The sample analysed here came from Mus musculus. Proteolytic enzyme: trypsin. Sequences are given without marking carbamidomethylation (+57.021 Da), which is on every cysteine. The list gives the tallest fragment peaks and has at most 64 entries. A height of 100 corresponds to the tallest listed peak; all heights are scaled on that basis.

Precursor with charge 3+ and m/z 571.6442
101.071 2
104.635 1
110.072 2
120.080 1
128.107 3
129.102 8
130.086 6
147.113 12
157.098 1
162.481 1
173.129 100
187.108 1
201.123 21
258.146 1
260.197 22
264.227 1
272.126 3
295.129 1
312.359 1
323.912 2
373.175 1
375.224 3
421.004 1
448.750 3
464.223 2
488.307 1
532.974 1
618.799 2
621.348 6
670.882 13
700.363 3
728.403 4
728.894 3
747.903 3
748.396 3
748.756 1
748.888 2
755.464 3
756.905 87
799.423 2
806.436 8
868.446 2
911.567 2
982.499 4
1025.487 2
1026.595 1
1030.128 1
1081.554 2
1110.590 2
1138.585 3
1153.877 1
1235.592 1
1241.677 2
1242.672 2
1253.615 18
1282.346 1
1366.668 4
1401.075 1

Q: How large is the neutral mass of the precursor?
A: (m/z − 1.00728) × 3 = 1711.911 Da.

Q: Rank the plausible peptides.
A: TVGDVNTDRPGLLDLK
Match probability: 99%

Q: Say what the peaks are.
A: 129.102 is y1-H2O; 130.086 is y1-NH3; 147.113 is y1; 157.098 is internal-VG; 173.129 is a2; 201.123 is b2; 258.146 is b3; 260.197 is y2; 272.126 is internal-VGD; 373.175 is b4; 375.224 is y3; 488.307 is y4; 621.348 is y11(2+); 670.882 is y12(2+); 728.403 is y13(2+); 747.903 is y14-H2O(2+); 748.396 is y14-NH3(2+); 755.464 is y7; 756.905 is y14(2+); 806.436 is y15(2+); 911.567 is y8; 1026.595 is y9; 1241.677 is y11; 1242.672 is y11 13C

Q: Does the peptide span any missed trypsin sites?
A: None were missed.

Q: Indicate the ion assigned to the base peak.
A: The peak at m/z 173.129 is a2: the first 2 residues (TV), charge 1+, minus CO.